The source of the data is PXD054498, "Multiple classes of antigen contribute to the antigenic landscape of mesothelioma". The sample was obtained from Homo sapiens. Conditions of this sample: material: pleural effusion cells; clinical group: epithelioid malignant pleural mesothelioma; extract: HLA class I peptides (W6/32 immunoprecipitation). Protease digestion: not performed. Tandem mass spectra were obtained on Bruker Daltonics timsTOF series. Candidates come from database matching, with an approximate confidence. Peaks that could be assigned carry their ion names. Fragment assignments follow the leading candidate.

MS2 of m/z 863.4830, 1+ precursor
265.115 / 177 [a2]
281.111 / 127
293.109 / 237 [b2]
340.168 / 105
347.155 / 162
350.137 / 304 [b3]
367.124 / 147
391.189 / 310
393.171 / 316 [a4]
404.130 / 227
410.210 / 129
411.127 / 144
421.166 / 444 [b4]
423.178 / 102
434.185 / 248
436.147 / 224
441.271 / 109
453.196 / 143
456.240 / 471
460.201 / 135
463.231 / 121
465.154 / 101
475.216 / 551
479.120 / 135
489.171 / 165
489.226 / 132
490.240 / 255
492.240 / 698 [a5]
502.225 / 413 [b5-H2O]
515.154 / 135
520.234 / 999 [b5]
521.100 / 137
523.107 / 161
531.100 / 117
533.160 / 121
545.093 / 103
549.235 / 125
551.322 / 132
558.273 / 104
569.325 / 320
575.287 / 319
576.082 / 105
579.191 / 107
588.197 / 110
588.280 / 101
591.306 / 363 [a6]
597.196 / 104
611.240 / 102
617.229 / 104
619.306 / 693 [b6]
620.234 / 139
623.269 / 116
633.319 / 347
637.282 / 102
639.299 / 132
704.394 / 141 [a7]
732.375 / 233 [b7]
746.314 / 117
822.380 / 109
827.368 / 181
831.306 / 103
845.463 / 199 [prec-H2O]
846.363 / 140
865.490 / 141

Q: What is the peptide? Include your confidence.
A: YEGAVVIL (firm, 98%)

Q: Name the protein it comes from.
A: GMP synthase [glutamine-hydrolyzing] (GMPS, P49915), residues 24 to 31.

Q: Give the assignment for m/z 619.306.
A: Ion b6 is the peak at m/z 619.306: the first 6 residues (YEGAVV), charge 1+.

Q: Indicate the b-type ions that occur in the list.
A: b2, b3, b4, b5, b6 and b7.